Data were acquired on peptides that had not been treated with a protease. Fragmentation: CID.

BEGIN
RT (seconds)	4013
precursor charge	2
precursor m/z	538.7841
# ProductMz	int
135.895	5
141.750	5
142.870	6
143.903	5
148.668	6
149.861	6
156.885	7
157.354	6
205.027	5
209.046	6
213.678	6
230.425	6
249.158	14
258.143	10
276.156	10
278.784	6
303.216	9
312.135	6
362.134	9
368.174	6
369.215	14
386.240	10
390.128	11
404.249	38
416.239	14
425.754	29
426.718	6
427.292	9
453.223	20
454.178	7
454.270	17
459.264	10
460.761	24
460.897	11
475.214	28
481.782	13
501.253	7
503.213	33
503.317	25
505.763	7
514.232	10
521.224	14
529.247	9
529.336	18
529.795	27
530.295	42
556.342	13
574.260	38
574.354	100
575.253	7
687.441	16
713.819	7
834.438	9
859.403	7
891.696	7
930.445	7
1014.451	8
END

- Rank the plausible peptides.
  (-17.03)-QDYIAVKEK (prob. 0.99)

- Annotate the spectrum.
  574.354 y5
404.249 y3
503.213 b4
425.754 y7++
475.214 a4
503.317 y4
687.441 y6
556.342 y5-H2O
390.128 b3
276.156 y2
258.143 y2-H2O
386.240 y3-H2O
362.134 a3
930.445 b8